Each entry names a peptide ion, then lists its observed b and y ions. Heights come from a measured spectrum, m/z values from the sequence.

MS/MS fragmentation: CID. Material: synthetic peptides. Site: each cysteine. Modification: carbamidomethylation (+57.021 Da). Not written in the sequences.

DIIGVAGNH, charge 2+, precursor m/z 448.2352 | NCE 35
156.077 3 y1
229.118 56 b2
270.120 3 y2
327.141 38 y3
334.180 59 y7^2+
342.202 39 b3
390.722 2 y8^2+
398.178 68 y4
399.224 27 b4
497.247 17 y5
498.292 55 b5
554.268 100 y6
569.329 46 b6
626.351 2 b7
667.352 88 y7

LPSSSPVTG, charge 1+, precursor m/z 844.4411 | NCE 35
276.155 1 y3
298.176 10 b3
373.208 72 y4
385.208 8 b4
460.240 21 y5
472.240 76 b5
547.272 5 y6
569.293 5 b6
634.304 8 y7
668.361 100 b7
731.357 55 y8
769.409 56 b8

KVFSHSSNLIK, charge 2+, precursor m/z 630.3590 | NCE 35
228.171 5 b2
260.197 12 y2
300.169 1 b5^2+
373.281 4 y3
375.239 7 b3
387.201 2 b7^2+
399.727 18 y7^2+
443.243 10 y8^2+
444.222 12 b8^2+
462.271 8 b4
487.324 13 y4
500.764 60 b9^2+
516.777 68 y9^2+
557.306 78 b10^2+
566.311 100 y10^2+
574.356 14 y5
599.330 31 b5
661.388 30 y6
686.362 6 b6
773.394 4 b7
798.447 25 y7
885.479 31 y8
887.437 13 b8
1000.521 21 b9
1032.547 56 y9
1113.605 41 b10
1131.616 13 y10

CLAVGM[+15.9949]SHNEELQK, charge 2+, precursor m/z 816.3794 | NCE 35
274.122 9 b2
275.171 5 y2
345.159 68 b3
388.255 18 y3
444.228 14 b4
517.298 18 y4
566.259 5 y9^2+
594.769 9 y10^2+
622.755 5 b11^2+
644.304 45 y11^2+
646.341 14 y5
648.284 14 b6
679.297 50 b12^2+
735.316 5 b7
736.364 9 y13^2+
743.327 23 b13^2+
760.384 27 y6
872.375 14 b8
897.442 23 y7
984.474 36 y8
986.418 9 b9
1115.461 18 b10
1131.510 14 y9
1188.531 100 y10
1244.503 27 b11
1287.600 32 y11
1357.588 23 b12
1358.637 23 y12
1485.646 18 b13

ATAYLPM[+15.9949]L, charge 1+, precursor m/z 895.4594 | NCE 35
279.137 2 y2
376.190 100 y3
489.274 8 y4
520.277 4 b5
617.329 1 b6
652.337 5 y5
723.375 2 y6
764.365 5 b7

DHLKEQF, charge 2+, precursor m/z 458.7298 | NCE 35
166.086 30 y1
253.093 96 b2
276.145 7 y4^2+
294.145 15 y2
312.161 7 b5^2+
366.177 52 b3
376.190 56 b6^2+
401.216 85 y6^2+
423.187 11 y3
494.272 7 b4
551.282 48 y4
623.315 7 b5
664.366 100 y5
751.373 22 b6

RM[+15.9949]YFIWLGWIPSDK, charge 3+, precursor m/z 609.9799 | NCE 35
175.090 2 y3^2+
223.616 1 y4^2+
234.107 1 b3^2+
262.140 3 y2
280.158 1 y5^2+
304.144 2 b2
307.641 1 b4^2+
349.172 3 y3
364.183 4 b5^2+
373.198 7 y6^2+
401.708 5 y7^2+
446.225 67 y4
457.223 25 b6^2+
458.250 22 y8^2+
467.207 3 b3
513.765 80 b7^2+
542.276 70 b8^2+
551.290 19 y9^2+
559.309 27 y5
614.276 2 b4
635.315 37 b9^2+
681.366 2 y11^2+
691.858 89 b10^2+
727.360 20 b5
740.384 4 b11^2+
745.388 34 y6
762.898 5 y12^2+
783.900 25 b12^2+
802.409 100 y7
836.416 2 y13^2+
841.413 5 b13^2+
913.439 22 b6
915.493 10 y8
1026.523 3 b7
1083.544 5 b8
1101.573 2 y9

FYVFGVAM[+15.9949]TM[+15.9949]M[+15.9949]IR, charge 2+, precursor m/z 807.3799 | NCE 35
288.203 2 y2
311.139 15 b2
410.207 17 b3
435.238 7 y3
451.201 2 y7^2+
529.246 10 y9^2+
557.276 7 b4
582.274 13 y4
602.780 46 y10^2+
614.297 12 b5
652.314 27 y11^2+
683.321 22 y5
713.366 45 b6
733.846 2 y12^2+
784.403 22 b7
830.357 34 y6
901.394 100 y7
931.438 12 b8
1000.462 17 y8
1032.486 8 b9
1057.484 57 y9
1179.521 5 b10
1204.552 33 y10
1303.621 5 y11
1326.557 4 b11
1439.641 16 b12

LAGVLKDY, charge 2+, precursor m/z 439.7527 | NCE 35
182.081 9 y1
185.128 31 b2
242.150 9 b3
297.108 4 y2
341.218 23 b4
347.692 2 y6^2+
383.211 2 y7^2+
425.203 10 y3
454.302 4 b5
538.287 54 y4
582.397 3 b6
637.356 3 y5
694.377 100 y6
697.424 8 b7
765.414 11 y7

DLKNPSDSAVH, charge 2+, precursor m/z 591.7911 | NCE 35
229.118 1 b2
255.145 4 y2
326.182 2 y3
356.667 7 y7^2+
357.213 10 b3
385.688 1 b7^2+
413.214 22 y4
429.204 1 b8^2+
464.722 2 b9^2+
471.256 54 b4
477.736 54 y9^2+
514.256 4 b10^2+
528.241 8 y5
534.278 76 y10^2+
568.309 5 b5
615.273 5 y6
655.341 5 b6
712.326 100 y7
770.368 21 b7
826.369 75 y8
857.400 2 b8
928.437 4 b9
954.464 5 y9
1027.505 28 b10

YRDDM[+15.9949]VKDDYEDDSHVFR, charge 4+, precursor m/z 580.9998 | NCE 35
175.119 6 y1
279.661 23 y4^2+
320.172 6 b2
322.187 31 y2
323.177 100 y5^2+
349.134 3 b5^2+
380.690 40 y6^2+
421.256 69 y3
435.199 14 b3
438.204 17 y7^2+
482.866 3 b11^3+
502.725 6 y8^2+
509.223 9 y12^3+
520.229 17 b8^2+
521.209 6 b12^3+
542.246 6 y13^3+
550.226 31 b4
558.315 26 y4
559.551 14 b13^3+
584.257 3 y9^2+
591.258 14 y14^3+
629.600 14 y15^3+
634.248 29 b15^3+
641.770 11 y10^2+
645.347 14 y5
659.274 11 b10^2+
667.271 17 b16^3+
697.261 14 b5
699.284 51 y11^2+
716.293 3 b17^3+
719.976 6 y17^3+
723.796 20 b11^2+
760.374 11 y6
763.331 23 y12^2+
781.309 46 b12^2+
796.329 34 b6
838.823 86 b13^2+
875.401 11 y7
882.339 14 b14^2+
924.424 6 b7
950.868 3 b15^2+
1004.443 6 y8

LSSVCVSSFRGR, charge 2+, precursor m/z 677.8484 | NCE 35
201.123 8 b2
232.140 40 y2
288.155 12 b3
355.191 12 y6^2+
387.224 8 b4
388.242 12 y3
404.725 20 y7^2+
484.740 48 y8^2+
534.274 60 y9^2+
535.310 24 y4
547.254 24 b5
562.282 24 b10^2+
577.790 88 y10^2+
590.793 8 b11^2+
621.306 100 y11^2+
622.342 36 y5
646.323 48 b6
709.374 64 y6
808.442 40 y7
967.455 4 b9
968.473 60 y8
1067.542 8 y9
1123.556 36 b10
1180.578 40 b11

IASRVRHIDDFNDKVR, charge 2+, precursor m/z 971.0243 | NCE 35
402.282 16 y3
517.309 2 y4
683.431 3 b6
770.387 7 b13^2+
778.421 31 y6
834.434 2 b14^2+
835.448 1 y13^2+
883.968 16 b15^2+
893.448 100 y7
933.574 7 b8
1008.474 1 y8
1048.601 63 b9
1121.559 2 y9
1163.628 17 b10
1258.617 3 y10
1424.739 2 b12
1539.766 8 b13

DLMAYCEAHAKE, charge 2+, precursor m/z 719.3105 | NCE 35
229.118 15 b2
276.155 14 y2
342.669 3 y6^2+
347.193 20 y3
360.159 33 b3
422.685 2 y7^2+
431.196 30 b4
484.251 27 y4
504.216 10 y8^2+
539.735 19 y9^2+
546.218 1 b9^2+
555.289 18 y5
594.259 14 b5
605.255 95 y10^2+
645.784 14 b11^2+
661.797 18 y11^2+
684.331 20 y6
754.290 5 b6
844.362 74 y7
883.332 7 b7
954.370 14 b8
1007.425 100 y8
1078.462 75 y9
1091.428 34 b9
1162.466 35 b10
1209.503 19 y10
1290.561 3 b11